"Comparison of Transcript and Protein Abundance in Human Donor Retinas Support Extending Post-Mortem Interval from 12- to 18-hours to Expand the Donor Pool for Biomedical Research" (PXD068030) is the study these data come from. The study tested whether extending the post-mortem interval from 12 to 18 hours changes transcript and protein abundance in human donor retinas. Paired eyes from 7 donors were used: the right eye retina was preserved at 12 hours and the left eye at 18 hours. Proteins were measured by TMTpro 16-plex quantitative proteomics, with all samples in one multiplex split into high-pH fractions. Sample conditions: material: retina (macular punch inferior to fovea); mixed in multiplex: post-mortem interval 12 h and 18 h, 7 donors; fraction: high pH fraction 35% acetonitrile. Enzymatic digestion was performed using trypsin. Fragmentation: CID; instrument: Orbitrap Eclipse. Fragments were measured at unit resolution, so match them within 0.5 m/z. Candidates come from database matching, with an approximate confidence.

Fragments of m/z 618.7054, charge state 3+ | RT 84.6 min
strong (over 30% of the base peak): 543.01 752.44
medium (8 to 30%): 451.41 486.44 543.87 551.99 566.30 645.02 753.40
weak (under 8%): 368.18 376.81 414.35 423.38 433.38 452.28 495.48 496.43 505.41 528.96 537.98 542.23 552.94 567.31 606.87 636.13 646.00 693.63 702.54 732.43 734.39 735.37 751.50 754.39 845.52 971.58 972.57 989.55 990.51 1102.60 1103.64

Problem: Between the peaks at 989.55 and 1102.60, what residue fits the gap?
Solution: Peak-to-peak difference 113.05; matches leucine or isoleucine (L/I), residue mass 113.08.

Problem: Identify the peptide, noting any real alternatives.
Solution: [+304.2071]-VNLTLGSIWDK[+304.2071]
Assignment confidence: high

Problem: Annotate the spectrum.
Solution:
376.81 y3++
414.35 b5-H2O++
451.41 y1
452.28 y1 M+1
486.44 b7-H2O++
495.48 b7++
543.01 b8-H2O++
551.99 b8++
566.30 y2
567.31 y2 M+1
645.02 b9++
702.54 b10++
732.43 b4
734.39 y3-H2O
735.37 y3-H2O M+1
752.44 y3
753.40 y3 M+1
845.52 b5
971.58 b7-H2O
989.55 b7
990.51 b7 M+1
1102.60 b8
1103.64 b8 M+1